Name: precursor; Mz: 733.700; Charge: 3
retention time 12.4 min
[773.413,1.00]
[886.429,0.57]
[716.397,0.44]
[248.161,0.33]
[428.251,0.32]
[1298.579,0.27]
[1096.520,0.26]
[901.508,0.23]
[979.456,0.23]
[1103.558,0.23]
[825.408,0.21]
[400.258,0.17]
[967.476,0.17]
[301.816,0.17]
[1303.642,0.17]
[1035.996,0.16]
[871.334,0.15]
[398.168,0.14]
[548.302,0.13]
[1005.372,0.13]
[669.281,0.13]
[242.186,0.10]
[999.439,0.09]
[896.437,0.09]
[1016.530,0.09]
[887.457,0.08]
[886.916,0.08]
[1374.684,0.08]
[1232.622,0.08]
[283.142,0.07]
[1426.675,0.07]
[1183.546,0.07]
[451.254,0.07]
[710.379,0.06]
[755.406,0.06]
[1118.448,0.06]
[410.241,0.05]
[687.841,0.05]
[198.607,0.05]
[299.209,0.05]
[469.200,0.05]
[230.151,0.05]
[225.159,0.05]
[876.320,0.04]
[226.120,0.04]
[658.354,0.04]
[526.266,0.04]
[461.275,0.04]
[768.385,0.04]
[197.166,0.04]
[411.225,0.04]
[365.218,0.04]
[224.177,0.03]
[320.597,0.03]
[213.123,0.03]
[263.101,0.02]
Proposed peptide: KLGEPGQDAAESDKGPASGGVTK, secure, 99%
Modifications: none; Calculated mass: 2198.0815 Da; Matched intensity: 79%; Backbone bonds with an ion: 16 of 22; Precursor neutral mass: 2198.078 Da
Assigned peaks:
[773.413,1.00] (y9+)
[886.429,0.57] (y19++)
[716.397,0.44] (y8+)
[248.161,0.33] (y2+)
[428.251,0.32] (b4+)
[1298.579,0.27] (b13+)
[1096.520,0.26] (b11+)
[901.508,0.23] (y10+)
[979.456,0.23] (y21++)
[1103.558,0.23] (y12+)
[825.408,0.21] (b8+)
[400.258,0.17] (?)
[967.476,0.17] (b10+)
[301.816,0.17] (?)
[1303.642,0.17] (y14+)
[1035.996,0.16] (y22++)
[871.334,0.15] (?)
[398.168,0.14] (internal-PGQD)
[548.302,0.13] (y6+)
[1005.372,0.13] (?)
[669.281,0.13] (?)
[242.186,0.10] (b2+)
[999.439,0.09] (?)
[896.437,0.09] (b9+)
[1016.530,0.09] (y11+)
[887.457,0.08] (?)
[886.916,0.08] (?)
[1374.684,0.08] (y15+)
[1232.622,0.08] (y13+)
[283.142,0.07] (?)
[1426.675,0.07] (b14+)
[1183.546,0.07] (b12+)
[451.254,0.07] (y10++)
[710.379,0.06] (b7+)
[755.406,0.06] (y9-H2O+)
[1118.448,0.06] (?)
[410.241,0.05] (b4-H2O+)
[687.841,0.05] (y15++)
[198.607,0.05] (?)
[299.209,0.05] (b3+)
[469.200,0.05] (internal-PGQDA)
[230.151,0.05] (y2-H2O+)
[225.159,0.05] (b2-NH3+)
[876.320,0.04] (?)
[226.120,0.04] (?)
[658.354,0.04] (?)
[526.266,0.04] (?)
[461.275,0.04] (y5+)
[768.385,0.04] (?)
[197.166,0.04] (?)
[411.225,0.04] (b4-NH3+)
[365.218,0.04] (?)
[224.177,0.03] (b2-H2O+)
[320.597,0.03] (?)
[213.123,0.03] (?)
[263.101,0.02] (?)

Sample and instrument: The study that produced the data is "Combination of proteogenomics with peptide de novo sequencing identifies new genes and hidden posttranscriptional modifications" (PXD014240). The biological material was derived from Sordaria macrospora. Sample conditions: strain: R19027 (wild type); genotype: wild type; genome: PRJNA391581; material: mycelium; time: 7 days; medium: BMM liquid medium; method: trypsin digestion, pH 8. Proteins were cut into peptides with trypsin.